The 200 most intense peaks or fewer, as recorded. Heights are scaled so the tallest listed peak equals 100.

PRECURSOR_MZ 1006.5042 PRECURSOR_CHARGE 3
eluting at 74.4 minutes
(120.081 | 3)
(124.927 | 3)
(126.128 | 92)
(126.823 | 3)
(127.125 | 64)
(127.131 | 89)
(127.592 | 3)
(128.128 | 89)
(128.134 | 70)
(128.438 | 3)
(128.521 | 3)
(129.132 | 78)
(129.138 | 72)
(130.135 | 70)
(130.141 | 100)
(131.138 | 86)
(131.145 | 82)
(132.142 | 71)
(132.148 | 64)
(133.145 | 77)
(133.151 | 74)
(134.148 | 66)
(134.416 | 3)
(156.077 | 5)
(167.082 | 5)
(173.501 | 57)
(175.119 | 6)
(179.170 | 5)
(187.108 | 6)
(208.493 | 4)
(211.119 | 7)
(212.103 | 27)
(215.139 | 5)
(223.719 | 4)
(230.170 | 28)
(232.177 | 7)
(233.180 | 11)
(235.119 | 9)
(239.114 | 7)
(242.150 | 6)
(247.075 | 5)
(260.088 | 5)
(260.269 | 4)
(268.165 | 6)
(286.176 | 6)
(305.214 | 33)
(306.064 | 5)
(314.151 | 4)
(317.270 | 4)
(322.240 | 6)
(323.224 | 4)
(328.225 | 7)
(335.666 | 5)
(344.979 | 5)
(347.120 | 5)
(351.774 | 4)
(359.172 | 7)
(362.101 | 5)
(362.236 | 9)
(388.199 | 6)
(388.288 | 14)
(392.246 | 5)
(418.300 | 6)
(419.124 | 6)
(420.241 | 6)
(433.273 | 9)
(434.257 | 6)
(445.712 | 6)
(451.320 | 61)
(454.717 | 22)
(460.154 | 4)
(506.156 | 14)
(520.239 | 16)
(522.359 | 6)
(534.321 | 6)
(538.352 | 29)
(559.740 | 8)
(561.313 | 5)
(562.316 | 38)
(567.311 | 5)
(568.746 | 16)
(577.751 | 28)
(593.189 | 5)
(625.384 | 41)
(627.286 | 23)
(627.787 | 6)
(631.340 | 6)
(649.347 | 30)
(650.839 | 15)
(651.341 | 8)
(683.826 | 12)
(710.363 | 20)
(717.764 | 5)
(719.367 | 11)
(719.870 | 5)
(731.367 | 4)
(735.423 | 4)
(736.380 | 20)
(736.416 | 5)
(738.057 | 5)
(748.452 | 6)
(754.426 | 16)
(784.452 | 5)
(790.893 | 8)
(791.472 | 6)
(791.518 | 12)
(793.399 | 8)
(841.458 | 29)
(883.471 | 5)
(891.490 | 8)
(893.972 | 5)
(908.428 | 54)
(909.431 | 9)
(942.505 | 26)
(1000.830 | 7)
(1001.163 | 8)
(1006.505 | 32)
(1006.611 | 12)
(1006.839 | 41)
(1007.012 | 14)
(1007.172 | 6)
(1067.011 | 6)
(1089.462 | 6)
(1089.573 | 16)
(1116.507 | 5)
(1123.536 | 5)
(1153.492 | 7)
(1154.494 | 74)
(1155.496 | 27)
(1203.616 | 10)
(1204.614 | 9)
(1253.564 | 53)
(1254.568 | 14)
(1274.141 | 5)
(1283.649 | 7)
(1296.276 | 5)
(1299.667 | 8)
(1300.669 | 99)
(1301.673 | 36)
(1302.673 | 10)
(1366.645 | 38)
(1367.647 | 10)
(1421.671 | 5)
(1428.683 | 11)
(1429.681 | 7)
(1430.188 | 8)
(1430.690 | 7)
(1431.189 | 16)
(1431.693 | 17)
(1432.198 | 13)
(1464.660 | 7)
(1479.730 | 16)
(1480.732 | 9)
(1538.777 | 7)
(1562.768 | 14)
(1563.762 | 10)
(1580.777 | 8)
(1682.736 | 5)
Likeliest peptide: [TMTpro]-GAESSGDMDVLLTHPNFTSESSK[TMTpro] 0.99
Modifications: a TMTpro tag on the N-terminus and a TMTpro tag on K23
Precursor error: -1.2 ppm
Explained intensity: 78%
Bonds covered: 21 of 22
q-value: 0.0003
Source protein: DNA polymerase beta (Polb, P06766)
Stretches of unproven order: M8-D9
Interpreted peaks:
120.081	F immonium
126.128	tag reporter
127.125	tag reporter
127.131	tag reporter
128.128	tag reporter
128.134	tag reporter
129.132	tag reporter
129.138	tag reporter
130.135	tag reporter
130.141	tag reporter
131.138	tag reporter
131.145	tag reporter
132.142	tag reporter
132.148	tag reporter
133.145	tag reporter
133.151	tag reporter
134.148	tag reporter
211.119	internal TH-CO
212.103	internal PN
215.139	internal LT
235.119	internal HP
239.114	internal TH
247.075	internal DM
260.088	internal SGD
305.214	whole tag
328.225	internal LLT
347.120	internal SSGD
359.172	internal PNF
362.101	internal DMD
362.236	b1+
419.124	internal GDMD
433.273	b2+
451.320	y1+
534.321	a3+
538.352	y2+
562.316	b3+
625.384	y3+
631.340	b4-H2O+
649.347	b4+
650.839	y9++
651.341	y9++ isotope
710.363	y10-H2O++
719.367	y10++
719.870	y10++ isotope
736.380	b5+
736.416	y4-H2O+
754.426	y4+
793.399	b6+
841.458	y5+
908.428	b7+
909.431	b7+ isotope
942.505	y6+
1000.830	precursor-NH3+++
1001.163	precursor-NH3+++ isotope
1006.505	precursor+++
1006.839	precursor+++ isotope
1007.172	precursor+++ 2nd isotope
1089.573	y7+
1123.536	b19-H2O++
1154.494	b9+
1155.496	b9+ isotope
1203.616	y8+
1204.614	y8+ isotope
1253.564	b10+
1254.568	b10+ isotope
1283.649	y9-NH3+
1300.669	y9+
1301.673	y9+ isotope
1302.673	y9+ 2nd isotope
1366.645	b11+
1367.647	b11+ isotope
1479.730	b12+
1480.732	b12+ isotope
1538.777	y11+
1562.768	b13-H2O+
1563.762	b13-H2O+ isotope
1580.777	b13+

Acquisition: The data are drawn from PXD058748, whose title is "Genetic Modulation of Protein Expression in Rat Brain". The origin of the sample is Rattus norvegicus. Enzyme used for proteolysis: trypsin. Instrument: Orbitrap Fusion, HCD.